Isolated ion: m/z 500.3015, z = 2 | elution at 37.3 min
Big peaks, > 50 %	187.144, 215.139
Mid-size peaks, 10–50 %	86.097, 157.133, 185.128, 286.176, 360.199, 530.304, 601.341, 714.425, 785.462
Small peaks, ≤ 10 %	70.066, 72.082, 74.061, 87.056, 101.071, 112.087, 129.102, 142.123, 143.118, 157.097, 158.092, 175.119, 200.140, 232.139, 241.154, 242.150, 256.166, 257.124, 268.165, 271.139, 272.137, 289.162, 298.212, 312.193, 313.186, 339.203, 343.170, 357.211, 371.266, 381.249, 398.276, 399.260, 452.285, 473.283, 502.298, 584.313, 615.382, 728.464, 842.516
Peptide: TLALAGIAGGR
Confidence: 0.99
Other candidates: nothing close
PTMs: none
Precursor mass error: +1.2 ppm
Share of listed intensity explained: 89%
From protein: Enoyl-[acyl-carrier-protein] reductase [NADH] (fabI, A0A0H3CEH0)
Protein positions: 203-213
Protein's organism: Caulobacter vibrioides
Measured neutral mass: 998.588 Da
Order taken from the database: T1-L2
Assignments:
74.061: a1
86.097: Imm-L/I
112.087: Imm-R-NH3
157.133: LA-CO internal
158.092: y1-NH3
175.119: y1
185.128: LA internal
187.144: a2
215.139: b2
232.139: y2
242.150: LAG internal
256.166: ALA internal
268.165: b3-H2O
272.137: y3-NH3
286.176: b3
289.162: y3
298.212: LAL internal
313.186: ALAG internal
343.170: y4-NH3
360.199: y4
371.266: a4
381.249: b4-H2O
399.260: b4
452.285: b5-H2O
473.283: y5
530.304: y6
584.313: y7-NH3
601.341: y7
714.425: y8
785.462: y9
Further peaks fit a co-eluting peptide: GVNILANAVK, 2+, precursor 499.80. Ions: b2 157.097, b3 271.139, y5 502.298, y6 615.382, y7 728.464

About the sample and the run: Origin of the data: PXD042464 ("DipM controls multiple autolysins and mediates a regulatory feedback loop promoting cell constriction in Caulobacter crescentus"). The sample was sourced from Caulobacter vibrioides. Experimental condition: strain: NA1000 derivative; material: cells; extract: anti-FLAG co-immunoprecipitation after formaldehyde crosslinking. Protease used: trypsin. Setup: Q Exactive Plus, HCD.